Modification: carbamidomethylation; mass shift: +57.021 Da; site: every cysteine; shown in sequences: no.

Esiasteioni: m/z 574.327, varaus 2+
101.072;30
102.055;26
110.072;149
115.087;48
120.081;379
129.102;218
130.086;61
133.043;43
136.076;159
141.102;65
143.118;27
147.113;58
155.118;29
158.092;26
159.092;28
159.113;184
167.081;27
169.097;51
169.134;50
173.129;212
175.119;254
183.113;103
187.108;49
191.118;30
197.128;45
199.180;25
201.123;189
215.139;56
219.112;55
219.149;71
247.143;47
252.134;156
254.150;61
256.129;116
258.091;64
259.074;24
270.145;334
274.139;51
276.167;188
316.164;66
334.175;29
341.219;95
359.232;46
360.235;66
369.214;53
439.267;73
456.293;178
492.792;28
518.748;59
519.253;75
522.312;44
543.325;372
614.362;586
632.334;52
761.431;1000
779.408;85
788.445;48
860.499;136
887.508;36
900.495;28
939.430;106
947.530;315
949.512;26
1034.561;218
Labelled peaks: 120.08 is Imm-F, 141.10 is internal PA-CO, 158.09 is y1-NH3, 159.11 is internal SV-CO, 169.10 is internal PA, 173.13 is a2, 175.12 is y1, 183.11 is b2-H2O, 187.11 is internal SV, 191.12 is internal FA-CO, 201.12 is b2, 219.11 is internal FA, 219.15 is internal VF-CO, 247.14 is internal VF, 256.13 is internal ASP, 270.15 is b3-H2O, 274.14 is internal SSV, 316.16 is internal SVF-H2O, 334.18 is internal SVF, 369.21 is b4-H2O, 439.27 is y4-NH3, 456.29 is y4, 543.33 is y5, 614.36 is y6, 761.43 is y7, 860.50 is y8, 947.53 is y9, 1034.56 is y10
Peptide: ISSVFASPALR, confident
Modified residues: none
Theoretical neutral mass: 1146.6397 Da
Share of listed intensity explained: 69%
Source protein: Ubiquitin-associated and SH3 domain-containing protein A (UBASH3A, P57075)
Taxon: Homo sapiens
Precursor neutral mass: 1146.639 Da
Residues whose order the peaks leave open: P8-L10

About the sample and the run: Origin (species): Homo sapiens. Experimental condition: material: peripheral blood mononuclear cells; treatment: inflammatory stimulation plus dexamethasone; extract: nuclear proteins; method: Q Exactive LC-MS/MS. Protease: trypsin. Note that fragmentation was by HCD.